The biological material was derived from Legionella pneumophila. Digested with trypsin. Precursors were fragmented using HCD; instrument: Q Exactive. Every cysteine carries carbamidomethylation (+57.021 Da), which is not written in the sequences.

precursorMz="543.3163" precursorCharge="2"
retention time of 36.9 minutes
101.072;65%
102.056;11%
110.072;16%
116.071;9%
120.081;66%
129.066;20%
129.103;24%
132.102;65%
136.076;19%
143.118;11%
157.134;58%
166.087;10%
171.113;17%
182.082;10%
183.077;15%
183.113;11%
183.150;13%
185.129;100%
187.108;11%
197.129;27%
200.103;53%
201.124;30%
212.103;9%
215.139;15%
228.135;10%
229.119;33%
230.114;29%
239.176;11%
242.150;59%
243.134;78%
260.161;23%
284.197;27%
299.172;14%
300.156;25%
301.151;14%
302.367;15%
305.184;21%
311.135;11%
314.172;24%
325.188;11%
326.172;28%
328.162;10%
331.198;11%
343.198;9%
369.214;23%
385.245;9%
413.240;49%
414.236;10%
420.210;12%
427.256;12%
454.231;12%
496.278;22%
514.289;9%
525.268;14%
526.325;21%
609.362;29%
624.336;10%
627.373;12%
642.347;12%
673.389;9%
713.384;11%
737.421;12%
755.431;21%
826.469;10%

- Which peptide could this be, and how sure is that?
  * IAVELTQAQL, 99%

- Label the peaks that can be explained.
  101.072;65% imm. Q
102.056;11% imm. E
110.072;16% unassigned
116.071;9% unassigned
120.081;66% unassigned
129.066;20% unassigned
129.103;24% unassigned
132.102;65% y1
136.076;19% unassigned
143.118;11% unassigned
157.134;58% a2
166.087;10% unassigned
171.113;17% unassigned
182.082;10% unassigned
183.077;15% unassigned
183.113;11% unassigned
183.150;13% unassigned
185.129;100% b2
187.108;11% unassigned
197.129;27% unassigned
200.103;53% unassigned
201.124;30% unassigned
212.103;9% unassigned
215.139;15% unassigned
228.135;10% unassigned
229.119;33% unassigned
230.114;29% unassigned
239.176;11% unassigned
242.150;59% y2-H2O
243.134;78% y2-NH3
260.161;23% y2
284.197;27% b3
299.172;14% unassigned
300.156;25% int AVE
301.151;14% int TQA
302.367;15% unassigned
305.184;21% unassigned
311.135;11% unassigned
314.172;24% y3-NH3
325.188;11% int LTQ-H2O
326.172;28% unassigned
328.162;10% int QAQ
331.198;11% y3
343.198;9% int LTQ
369.214;23% unassigned
385.245;9% a4
413.240;49% b4
414.236;10% int LTQA
420.210;12% unassigned
427.256;12% unassigned
454.231;12% unassigned
496.278;22% unassigned
514.289;9% unassigned
525.268;14% unassigned
526.325;21% b5
609.362;29% b6-H2O
624.336;10% unassigned
627.373;12% b6
642.347;12% unassigned
673.389;9% y6
713.384;11% unassigned
737.421;12% b7-H2O
755.431;21% b7
826.469;10% b8